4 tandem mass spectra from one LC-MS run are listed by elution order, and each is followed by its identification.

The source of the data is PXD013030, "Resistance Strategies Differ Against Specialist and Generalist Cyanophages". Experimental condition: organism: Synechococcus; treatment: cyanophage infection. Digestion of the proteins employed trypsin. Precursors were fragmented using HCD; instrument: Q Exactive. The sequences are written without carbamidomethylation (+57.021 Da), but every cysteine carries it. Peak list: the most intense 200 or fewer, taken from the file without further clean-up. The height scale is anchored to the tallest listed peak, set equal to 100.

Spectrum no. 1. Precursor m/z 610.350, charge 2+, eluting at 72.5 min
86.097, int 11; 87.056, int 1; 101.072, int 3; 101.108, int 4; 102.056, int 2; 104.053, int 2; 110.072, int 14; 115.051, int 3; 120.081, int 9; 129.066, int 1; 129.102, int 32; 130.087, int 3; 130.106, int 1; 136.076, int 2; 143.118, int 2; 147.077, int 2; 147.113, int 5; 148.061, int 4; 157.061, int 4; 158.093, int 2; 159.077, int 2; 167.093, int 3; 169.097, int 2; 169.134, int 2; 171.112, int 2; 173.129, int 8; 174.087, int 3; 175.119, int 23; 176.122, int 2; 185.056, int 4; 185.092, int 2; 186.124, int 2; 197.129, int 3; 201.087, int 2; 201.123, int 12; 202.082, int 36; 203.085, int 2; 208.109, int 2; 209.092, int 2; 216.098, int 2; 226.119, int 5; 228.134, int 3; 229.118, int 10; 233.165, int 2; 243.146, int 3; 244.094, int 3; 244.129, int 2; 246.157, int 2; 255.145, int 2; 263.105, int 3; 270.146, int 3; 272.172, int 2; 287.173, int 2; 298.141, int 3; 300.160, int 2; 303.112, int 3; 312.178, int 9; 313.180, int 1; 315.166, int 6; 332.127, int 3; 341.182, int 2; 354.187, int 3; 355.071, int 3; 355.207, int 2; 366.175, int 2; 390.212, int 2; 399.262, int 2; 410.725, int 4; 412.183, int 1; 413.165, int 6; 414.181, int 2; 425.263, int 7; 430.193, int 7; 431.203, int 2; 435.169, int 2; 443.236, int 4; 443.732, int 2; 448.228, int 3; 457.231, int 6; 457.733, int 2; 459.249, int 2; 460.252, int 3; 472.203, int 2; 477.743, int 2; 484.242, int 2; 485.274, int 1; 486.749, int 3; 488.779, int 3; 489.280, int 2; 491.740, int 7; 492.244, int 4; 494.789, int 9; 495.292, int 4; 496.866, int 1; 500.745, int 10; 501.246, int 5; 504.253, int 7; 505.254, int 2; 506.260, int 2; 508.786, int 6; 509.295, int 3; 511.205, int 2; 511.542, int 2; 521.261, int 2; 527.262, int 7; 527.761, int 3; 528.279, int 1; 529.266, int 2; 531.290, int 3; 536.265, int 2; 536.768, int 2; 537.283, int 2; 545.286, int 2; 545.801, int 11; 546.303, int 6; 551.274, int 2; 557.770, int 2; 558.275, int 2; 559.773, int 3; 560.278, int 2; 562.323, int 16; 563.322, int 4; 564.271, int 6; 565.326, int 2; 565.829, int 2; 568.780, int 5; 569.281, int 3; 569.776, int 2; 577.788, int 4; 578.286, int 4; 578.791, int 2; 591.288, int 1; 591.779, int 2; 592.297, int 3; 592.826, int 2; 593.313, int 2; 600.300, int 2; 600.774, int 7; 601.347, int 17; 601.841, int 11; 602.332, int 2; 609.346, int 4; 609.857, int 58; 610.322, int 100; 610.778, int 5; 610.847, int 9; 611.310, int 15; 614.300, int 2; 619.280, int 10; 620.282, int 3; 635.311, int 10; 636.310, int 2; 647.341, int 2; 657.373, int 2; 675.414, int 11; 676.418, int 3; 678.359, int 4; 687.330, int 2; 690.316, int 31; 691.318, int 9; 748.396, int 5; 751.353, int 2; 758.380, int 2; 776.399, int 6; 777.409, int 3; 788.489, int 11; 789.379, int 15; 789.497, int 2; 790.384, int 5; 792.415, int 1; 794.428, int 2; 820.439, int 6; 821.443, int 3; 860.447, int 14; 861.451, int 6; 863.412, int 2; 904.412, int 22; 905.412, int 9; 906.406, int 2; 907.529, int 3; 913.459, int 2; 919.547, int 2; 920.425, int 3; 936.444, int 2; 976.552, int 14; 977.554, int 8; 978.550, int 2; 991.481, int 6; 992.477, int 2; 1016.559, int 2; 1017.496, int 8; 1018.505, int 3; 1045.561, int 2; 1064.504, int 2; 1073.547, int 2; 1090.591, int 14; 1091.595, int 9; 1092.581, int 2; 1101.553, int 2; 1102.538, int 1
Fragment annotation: 175.119 [y1+] | 562.323 [y4+] | 110.072 [H immonium] | 1090.591 [y9+] | 976.552 [y8+] | 86.097 [L/I immonium] | 788.489 [y6+] | 545.801 [y9++] | 1091.595 [y9+ isotope] | 312.178 [y2+] | 977.554 [y8+ isotope] | 425.263 [y3+] | 527.262 [b5-NH3+] | 546.303 [y9++ isotope] | 226.119 [b2-NH3+] | 563.322 [y4+ isotope] | 101.108 [a1+] | 243.146 [b2+] | 303.112 [internal-NGM] | 488.779 [y8++] | 104.053 [M immonium] | 414.181 [b4-NH3+] | 657.373 [b6+] | 794.428 [b7+] | 537.283 [y9-NH3++] | 431.203 [b4+] | 789.497 [y6+ isotope] | 272.172 [a3+] | 978.550 [y8+ 2nd isotope] | 489.280 [y8++ isotope] | 176.122 [y1+ isotope] | 158.093 [y1-NH3+] | 313.180 [y2+ isotope] | 87.056 [N immonium]
Leading candidate: KNGMLLHIHR picked at isotope +1
Certainty: 0.99
Other possibilities: none found

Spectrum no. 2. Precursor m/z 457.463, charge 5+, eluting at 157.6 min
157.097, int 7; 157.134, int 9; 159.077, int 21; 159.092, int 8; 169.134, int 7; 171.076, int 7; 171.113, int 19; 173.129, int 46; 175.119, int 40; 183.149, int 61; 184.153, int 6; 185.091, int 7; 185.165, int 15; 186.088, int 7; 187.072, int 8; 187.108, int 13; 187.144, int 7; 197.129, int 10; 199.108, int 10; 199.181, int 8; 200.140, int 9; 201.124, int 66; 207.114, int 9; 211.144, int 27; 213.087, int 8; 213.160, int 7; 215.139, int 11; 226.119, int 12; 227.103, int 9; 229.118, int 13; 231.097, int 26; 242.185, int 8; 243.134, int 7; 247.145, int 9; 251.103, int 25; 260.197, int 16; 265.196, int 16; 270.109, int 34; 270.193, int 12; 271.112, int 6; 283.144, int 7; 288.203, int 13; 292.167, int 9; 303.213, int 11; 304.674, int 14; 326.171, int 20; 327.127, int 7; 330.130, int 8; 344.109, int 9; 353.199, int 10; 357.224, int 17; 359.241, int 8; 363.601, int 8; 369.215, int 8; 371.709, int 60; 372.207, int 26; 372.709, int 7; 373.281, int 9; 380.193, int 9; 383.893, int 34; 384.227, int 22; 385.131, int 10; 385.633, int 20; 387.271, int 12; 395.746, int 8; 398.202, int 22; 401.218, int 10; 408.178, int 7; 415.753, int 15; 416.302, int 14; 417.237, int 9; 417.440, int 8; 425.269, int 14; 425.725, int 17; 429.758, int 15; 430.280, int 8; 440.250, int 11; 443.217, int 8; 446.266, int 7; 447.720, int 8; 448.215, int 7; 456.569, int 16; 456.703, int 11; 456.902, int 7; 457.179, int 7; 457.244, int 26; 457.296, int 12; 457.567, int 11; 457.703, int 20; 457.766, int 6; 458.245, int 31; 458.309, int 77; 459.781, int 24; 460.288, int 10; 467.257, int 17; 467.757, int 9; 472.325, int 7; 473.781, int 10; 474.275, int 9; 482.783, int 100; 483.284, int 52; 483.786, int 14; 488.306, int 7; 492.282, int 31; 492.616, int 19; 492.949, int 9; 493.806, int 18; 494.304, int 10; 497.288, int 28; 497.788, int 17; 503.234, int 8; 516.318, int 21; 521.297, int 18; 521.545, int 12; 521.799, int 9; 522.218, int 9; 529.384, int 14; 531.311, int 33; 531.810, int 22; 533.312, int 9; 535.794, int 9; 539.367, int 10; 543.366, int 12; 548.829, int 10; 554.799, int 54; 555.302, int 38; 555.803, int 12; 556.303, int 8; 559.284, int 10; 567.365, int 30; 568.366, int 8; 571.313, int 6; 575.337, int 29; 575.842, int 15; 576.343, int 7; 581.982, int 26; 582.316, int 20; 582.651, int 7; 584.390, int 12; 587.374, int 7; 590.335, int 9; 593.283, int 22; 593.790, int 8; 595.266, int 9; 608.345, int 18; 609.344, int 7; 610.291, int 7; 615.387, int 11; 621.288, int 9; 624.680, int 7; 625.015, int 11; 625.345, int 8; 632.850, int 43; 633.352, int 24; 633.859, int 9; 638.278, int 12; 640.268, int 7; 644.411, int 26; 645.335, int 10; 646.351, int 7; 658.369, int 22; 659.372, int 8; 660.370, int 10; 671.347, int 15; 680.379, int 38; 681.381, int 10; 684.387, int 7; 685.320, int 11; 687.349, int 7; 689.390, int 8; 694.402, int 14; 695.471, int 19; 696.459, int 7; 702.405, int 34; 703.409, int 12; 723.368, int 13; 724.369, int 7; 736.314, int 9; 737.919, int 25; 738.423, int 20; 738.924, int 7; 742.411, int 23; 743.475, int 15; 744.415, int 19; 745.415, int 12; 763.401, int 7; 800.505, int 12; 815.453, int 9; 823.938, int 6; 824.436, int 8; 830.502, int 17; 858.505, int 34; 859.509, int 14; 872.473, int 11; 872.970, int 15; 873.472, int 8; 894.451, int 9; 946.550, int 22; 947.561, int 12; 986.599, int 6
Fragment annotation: 482.783 [b9++] | 554.799 [y9++] | 483.284 [b9++ isotope] | 555.302 [y9++ isotope] | 270.109 [internal-PGD] | 702.405 [y6+] | 531.311 [b10++] | 567.365 [b5+] | 497.288 [y8++] | 398.202 [internal-KPGD] | 531.810 [b10++ isotope] | 946.550 [b9-H2O+] | 326.171 [internal-DPI] | 608.345 [internal-PIKPGD] | 357.224 [b3+] | 497.788 [y8++ isotope] | 830.502 [y7+] | 260.197 [y2+] | 415.753 [y7++] | 483.786 [b9++ 2nd isotope] | 425.269 [b8++] | 703.409 [y6+ isotope] | 947.561 [b9-H2O+ isotope] | 555.803 [y9++ 2nd isotope] | 270.193 [b2+] | 440.250 [y11+++] | 473.781 [b9-H2O++] | 539.367 [a5+] | 522.218 [internal-DYKD] | 373.281 [y3+] | 330.130 [internal-DVD] | 242.185 [y2-H2O+] | 556.303 [y9++ 3rd isotope] | 568.366 [b5+ isotope] | 443.217 [internal-DVDL] | 609.344 [internal-PIKPGD isotope] | 488.306 [y4+] | 684.387 [y6-H2O+] | 187.144 [y3++] | 587.374 [y5+] | 271.112 [internal-PGD isotope]
Leading candidate: RLSPIKPGDPIDYKDVDLLK picked at isotope +1
Certainty: 0.99
Other possibilities: none found

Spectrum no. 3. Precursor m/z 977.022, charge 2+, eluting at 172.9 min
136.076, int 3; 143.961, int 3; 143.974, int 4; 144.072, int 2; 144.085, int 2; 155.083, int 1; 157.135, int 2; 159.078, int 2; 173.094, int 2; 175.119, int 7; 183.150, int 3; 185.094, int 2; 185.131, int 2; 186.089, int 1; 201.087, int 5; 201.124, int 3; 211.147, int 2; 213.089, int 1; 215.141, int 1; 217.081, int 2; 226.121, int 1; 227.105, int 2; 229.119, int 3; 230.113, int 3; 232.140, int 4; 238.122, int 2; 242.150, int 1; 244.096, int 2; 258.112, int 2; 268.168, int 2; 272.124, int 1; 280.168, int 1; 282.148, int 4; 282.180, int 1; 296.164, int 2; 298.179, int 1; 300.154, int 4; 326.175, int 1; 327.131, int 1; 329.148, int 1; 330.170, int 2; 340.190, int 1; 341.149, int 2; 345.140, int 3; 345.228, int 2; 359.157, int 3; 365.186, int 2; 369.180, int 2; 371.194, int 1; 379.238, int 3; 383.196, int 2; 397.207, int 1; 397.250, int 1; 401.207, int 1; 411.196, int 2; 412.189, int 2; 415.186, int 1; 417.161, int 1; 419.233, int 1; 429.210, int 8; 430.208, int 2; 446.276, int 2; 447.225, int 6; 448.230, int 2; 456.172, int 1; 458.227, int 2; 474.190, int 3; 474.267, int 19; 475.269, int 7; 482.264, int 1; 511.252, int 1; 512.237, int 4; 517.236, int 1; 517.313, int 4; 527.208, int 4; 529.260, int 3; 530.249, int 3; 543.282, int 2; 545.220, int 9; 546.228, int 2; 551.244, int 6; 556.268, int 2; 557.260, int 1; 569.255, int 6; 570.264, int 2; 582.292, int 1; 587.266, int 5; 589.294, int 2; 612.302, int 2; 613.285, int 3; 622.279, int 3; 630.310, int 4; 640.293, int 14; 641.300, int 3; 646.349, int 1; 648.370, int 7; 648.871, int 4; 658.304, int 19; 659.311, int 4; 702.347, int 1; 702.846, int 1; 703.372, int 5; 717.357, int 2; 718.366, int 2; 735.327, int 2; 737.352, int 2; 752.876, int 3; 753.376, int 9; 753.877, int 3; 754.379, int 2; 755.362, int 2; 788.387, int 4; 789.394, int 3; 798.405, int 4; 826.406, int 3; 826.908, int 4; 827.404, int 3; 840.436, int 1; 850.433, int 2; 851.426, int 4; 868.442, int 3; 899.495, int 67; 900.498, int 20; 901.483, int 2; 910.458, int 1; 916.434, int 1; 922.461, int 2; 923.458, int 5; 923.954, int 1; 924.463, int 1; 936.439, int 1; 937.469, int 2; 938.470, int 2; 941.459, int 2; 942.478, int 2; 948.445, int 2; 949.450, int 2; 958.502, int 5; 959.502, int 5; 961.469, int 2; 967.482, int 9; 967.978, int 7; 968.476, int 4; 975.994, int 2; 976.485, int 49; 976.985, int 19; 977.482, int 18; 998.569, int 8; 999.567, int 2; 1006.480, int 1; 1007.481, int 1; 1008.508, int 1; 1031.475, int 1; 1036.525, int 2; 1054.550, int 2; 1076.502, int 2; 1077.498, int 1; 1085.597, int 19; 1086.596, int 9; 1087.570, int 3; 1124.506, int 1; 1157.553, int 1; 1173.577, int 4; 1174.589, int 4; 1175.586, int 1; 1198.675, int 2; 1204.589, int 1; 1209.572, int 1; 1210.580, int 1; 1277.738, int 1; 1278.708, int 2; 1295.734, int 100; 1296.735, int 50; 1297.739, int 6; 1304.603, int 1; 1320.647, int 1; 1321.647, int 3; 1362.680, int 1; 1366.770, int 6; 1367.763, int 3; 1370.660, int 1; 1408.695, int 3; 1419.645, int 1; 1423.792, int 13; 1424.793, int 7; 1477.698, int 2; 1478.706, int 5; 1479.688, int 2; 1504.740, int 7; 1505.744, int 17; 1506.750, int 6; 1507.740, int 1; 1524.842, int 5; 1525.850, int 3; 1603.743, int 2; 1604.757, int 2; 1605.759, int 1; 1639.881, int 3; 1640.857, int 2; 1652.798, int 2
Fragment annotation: 1295.734 [y13+] | 899.495 [y9+] | 1296.735 [y13+ isotope] | 900.498 [y9+ isotope] | 658.304 [b7+] | 1085.597 [y11+] | 640.293 [b7-H2O+] | 1423.792 [y15+] | 1086.596 [y11+ isotope] | 998.569 [y10+] | 1424.793 [y15+ isotope] | 175.119 [y1+] | 648.370 [y13++] | 1297.739 [y13+ 2nd isotope] | 1366.770 [y14+] | 569.255 [b6-H2O+] | 1524.842 [y16+] | 703.372 [y7+] | 587.266 [b6+] | 201.087 [internal-EA] | 512.237 [b5-H2O+] | 659.311 [b7+ isotope] | 517.313 [y5+] | 300.154 [internal-IAD] | 630.310 [a7+] | 232.140 [y2+] | 648.871 [y13++ isotope] | 1367.763 [y14+ isotope] | 359.157 [internal-GEAT] | 183.150 [internal-PI-CO] | 1639.881 [y17+] | 201.124 [internal-IS] | 868.442 [b9+] | 641.300 [b7-H2O+ isotope] | 530.249 [b5+] | 1525.850 [y16+ isotope] | 345.140 [internal-ADTG] | 230.113 [internal-TGA] | 1054.550 [b11+] | 217.081 [internal-DT] | 737.352 [b8-H2O+] | 211.147 [internal-PI] | 1036.525 [b11-H2O+] | 296.164 [b3-H2O+] | 411.196 [b4-H2O+] | 1198.675 [y12+] | 999.567 [y10+ isotope] | 345.228 [y3+] | 937.469 [b10-H2O+] | 173.094 [internal-AT] | 383.196 [internal-PVGE] | 755.362 [b8+] | 159.078 [internal-TG] | 850.433 [b9-H2O+] | 1278.708 [y13-NH3+] | 570.264 [b6-H2O+ isotope] | 938.470 [b10-H2O+ isotope] | 446.276 [y4+] | 155.083 [internal-AT-H2O] | 1277.738 [y13-H2O+] | 282.180 [internal-API] | 646.349 [y6+] | 401.207 [internal-IADT] | 280.168 [internal-PIS-H2O] | 298.179 [internal-PIS] | 215.141 [a2+] | 226.121 [internal-GAP]
Leading candidate: EIADTGAPISVPVGEATLGR
Certainty: 0.99
Other possibilities: none found

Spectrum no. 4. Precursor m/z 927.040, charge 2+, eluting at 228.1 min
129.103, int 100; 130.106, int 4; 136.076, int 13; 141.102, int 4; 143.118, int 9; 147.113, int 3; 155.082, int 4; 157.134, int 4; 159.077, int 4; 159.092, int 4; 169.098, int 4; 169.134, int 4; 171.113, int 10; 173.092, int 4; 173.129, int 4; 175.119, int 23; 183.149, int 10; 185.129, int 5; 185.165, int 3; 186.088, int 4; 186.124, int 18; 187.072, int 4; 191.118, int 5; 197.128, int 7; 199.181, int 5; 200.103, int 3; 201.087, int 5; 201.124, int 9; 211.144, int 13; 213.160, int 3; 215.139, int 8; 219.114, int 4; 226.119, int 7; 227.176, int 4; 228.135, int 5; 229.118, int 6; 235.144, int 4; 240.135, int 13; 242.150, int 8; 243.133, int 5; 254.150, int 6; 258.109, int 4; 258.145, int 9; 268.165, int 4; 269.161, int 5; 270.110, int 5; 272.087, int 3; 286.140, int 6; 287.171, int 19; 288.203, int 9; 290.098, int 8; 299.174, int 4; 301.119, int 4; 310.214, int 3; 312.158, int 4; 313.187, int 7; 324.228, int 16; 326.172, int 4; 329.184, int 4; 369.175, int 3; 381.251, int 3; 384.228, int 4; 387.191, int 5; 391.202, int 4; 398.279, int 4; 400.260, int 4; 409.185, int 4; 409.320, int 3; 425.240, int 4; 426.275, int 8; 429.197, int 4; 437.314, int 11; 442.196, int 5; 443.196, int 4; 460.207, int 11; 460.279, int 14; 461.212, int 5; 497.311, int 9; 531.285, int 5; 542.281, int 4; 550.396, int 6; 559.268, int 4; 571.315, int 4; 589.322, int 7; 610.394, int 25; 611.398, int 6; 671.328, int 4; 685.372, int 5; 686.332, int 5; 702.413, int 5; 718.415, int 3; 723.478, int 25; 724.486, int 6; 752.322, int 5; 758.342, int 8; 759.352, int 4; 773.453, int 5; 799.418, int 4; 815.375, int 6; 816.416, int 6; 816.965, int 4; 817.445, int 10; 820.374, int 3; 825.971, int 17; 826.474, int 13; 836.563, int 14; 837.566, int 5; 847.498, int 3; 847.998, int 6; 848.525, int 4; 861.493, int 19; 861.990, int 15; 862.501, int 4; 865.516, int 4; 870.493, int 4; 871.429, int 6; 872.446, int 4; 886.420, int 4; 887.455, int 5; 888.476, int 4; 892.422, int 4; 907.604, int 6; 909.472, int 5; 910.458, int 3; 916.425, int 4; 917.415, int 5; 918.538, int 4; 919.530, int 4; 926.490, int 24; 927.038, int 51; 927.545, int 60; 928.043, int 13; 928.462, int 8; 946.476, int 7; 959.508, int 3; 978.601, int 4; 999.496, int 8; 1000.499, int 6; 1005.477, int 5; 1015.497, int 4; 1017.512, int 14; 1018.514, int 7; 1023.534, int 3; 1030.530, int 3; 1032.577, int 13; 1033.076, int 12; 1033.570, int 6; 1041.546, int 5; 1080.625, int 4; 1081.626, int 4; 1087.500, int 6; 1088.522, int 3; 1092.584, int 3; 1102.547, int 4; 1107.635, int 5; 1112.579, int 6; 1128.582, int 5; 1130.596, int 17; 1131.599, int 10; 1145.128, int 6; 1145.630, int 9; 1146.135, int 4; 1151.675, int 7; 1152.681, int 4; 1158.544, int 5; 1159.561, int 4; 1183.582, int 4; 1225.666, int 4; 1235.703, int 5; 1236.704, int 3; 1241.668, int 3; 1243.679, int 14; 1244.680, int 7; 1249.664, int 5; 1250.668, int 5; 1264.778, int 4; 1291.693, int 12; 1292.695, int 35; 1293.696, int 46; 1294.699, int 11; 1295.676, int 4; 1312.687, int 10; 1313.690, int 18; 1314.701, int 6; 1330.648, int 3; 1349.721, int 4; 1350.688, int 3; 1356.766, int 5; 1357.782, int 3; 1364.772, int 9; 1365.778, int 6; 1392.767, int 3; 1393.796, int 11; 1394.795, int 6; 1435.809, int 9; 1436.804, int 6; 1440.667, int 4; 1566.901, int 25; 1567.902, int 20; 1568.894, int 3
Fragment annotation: 927.545 [prec++ isotope] | 927.038 [prec++] | 1566.901 [y14+] | 610.394 [b6+] | 723.478 [b7+] | 1567.902 [y14+ isotope] | 287.171 [b3+] | 861.493 [b16++] | 825.971 [b15++] | 1130.596 [y10+] | 324.228 [internal-PLL] | 861.990 [b16++ isotope] | 836.563 [b8+] | 1017.512 [y9+] | 1243.679 [y11+] | 460.279 [y4+] | 826.474 [b15++ isotope] | 928.043 [prec++ 2nd isotope] | 1393.796 [b13+] | 437.314 [internal-PLLI] | 1131.599 [y10+ isotope] | 497.311 [b5+] | 999.496 [y9-H2O+] | 1151.675 [b11+] | 946.476 [y8+] | 589.322 [y5+] | 1018.514 [y9+ isotope] | 1244.680 [y11+ isotope] | 724.486 [b7+ isotope] | 1112.579 [y10-H2O+] | 1000.499 [y9-H2O+ isotope] | 907.604 [b9+] | 611.398 [b6+ isotope] | 550.396 [internal-PLLII] | 1394.795 [b13+ isotope] | 847.998 [y15++] | 702.413 [y6+] | 1356.766 [y12+] | 185.129 [y2-H2O+] | 387.191 [internal-EKE] | 685.372 [y6-NH3+] | 269.161 [b3-H2O+] | 837.566 [b8+ isotope] | 1225.666 [y11-H2O+] | 159.077 [b2+] | 799.418 [y7-H2O+] | 384.228 [b4+] | 571.315 [y5-H2O+] | 429.197 [internal-IAED] | 1152.681 [b11+ isotope] | 329.184 [internal-KEA] | 816.965 [b15-H2O++] | 1568.894 [y14+ 2nd isotope] | 369.175 [internal-EKE-H2O]
Leading candidate: TGKPLLIIAEDIEKEAL
Certainty: 0.99
Other possibilities: none found